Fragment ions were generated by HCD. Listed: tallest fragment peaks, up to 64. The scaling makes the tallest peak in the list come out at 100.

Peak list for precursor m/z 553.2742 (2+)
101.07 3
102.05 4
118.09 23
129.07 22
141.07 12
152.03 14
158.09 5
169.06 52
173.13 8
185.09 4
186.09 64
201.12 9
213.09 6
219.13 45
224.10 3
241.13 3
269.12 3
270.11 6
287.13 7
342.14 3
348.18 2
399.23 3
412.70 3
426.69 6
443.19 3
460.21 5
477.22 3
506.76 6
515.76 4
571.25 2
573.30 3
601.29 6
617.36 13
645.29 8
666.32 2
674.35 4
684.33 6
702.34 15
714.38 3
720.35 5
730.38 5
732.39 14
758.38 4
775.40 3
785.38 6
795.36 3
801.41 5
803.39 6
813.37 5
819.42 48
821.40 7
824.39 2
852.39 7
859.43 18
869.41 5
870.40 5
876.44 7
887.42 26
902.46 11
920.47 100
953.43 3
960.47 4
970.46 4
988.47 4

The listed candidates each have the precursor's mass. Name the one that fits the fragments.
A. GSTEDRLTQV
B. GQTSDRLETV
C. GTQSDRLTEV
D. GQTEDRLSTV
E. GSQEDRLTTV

B

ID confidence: 0.99
Matched peaks:
y1: 118.09
y2: 219.13
y3: 348.18
y5: 617.36
y6: 732.39
y7: 819.42
y8: 920.47
b2: 186.09
b3: 287.13
b6: 645.29
b7: 758.38
b8: 887.42
b9: 988.47
y2-H2O: 201.12
y6-H2O: 714.38
y7-H2O: 801.41
y8-H2O: 902.46
y9-H2O++: 515.76
b2-NH3: 169.06
b3-H2O: 269.12
b3-NH3: 270.11
b8-H2O: 869.41
b8-NH3: 870.40
b9-H2O: 970.46
a2: 158.09
a7: 730.38
a8: 859.43
a9: 960.47
int RLE: 399.23
int TSDR: 460.21
imm. Q: 101.07
imm. E: 102.05